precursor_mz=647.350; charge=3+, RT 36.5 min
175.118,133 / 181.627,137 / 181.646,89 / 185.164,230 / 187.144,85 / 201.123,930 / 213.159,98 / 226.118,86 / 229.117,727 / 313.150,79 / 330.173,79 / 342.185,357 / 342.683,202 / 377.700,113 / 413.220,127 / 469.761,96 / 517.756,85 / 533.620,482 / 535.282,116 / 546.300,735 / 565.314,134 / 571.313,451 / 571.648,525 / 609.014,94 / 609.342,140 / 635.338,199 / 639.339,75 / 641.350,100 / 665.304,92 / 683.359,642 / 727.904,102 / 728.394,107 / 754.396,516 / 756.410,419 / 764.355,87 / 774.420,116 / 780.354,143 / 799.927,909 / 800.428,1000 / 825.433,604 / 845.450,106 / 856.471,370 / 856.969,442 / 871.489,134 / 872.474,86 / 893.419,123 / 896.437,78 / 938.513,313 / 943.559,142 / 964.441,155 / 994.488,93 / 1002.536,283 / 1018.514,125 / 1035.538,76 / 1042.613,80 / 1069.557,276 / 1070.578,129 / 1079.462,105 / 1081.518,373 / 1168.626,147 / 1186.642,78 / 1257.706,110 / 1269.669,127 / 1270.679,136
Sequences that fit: {"DLLSGK[+57.0215]TVMIAAHGNSLR": "90%"}
Mods: carbamidomethylation on K6
Calculated mass: 1939.0309 Da
Bond coverage: 13 of 17
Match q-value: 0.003
Source protein: Phosphoglycerate mutase 1 (GPM1, P00950)
Location: 170-187
Protein's organism: Saccharomyces cerevisiae
Neutral mass: 1939.028 Da
Order not shown by the fragments: D1-L2, G14-L17
Annotated peaks: 175.118 = y1; 546.300 = y5; 683.359 = y6; 342.185 = y6++; 754.396 = y7; 377.700 = y7++; 825.433 = y8; 413.220 = y8++; 938.513 = y9; 469.761 = y9++; 1069.557 = y10; 535.282 = y10++; 1168.626 = y11; 1269.669 = y12; 635.338 = y12++; 727.904 = y13++; 756.410 = y14++; 799.927 = y15++; 533.620 = y15+++; 856.471 = y16++; 571.313 = y16+++; 229.117 = b2; 871.489 = b8; 1002.536 = b9; 1186.642 = b11; 1257.706 = b12; 201.123 = a2; 641.350 = prec-H2O+++; 571.648 = y16+++ iso1; 800.428 = y15++ iso1; 856.969 = y16++ iso1; 1270.679 = y12 iso1

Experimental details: Organism(s): Saccharomyces cerevisiae. Experimental condition: strain: BY4741; material: isolated vacuoles; genotype: vps35 deletion; time: stationary phase. Proteolysis was carried out with trypsin. Spectra were acquired by HCD fragmentation; the instrument was Orbitrap Eclipse.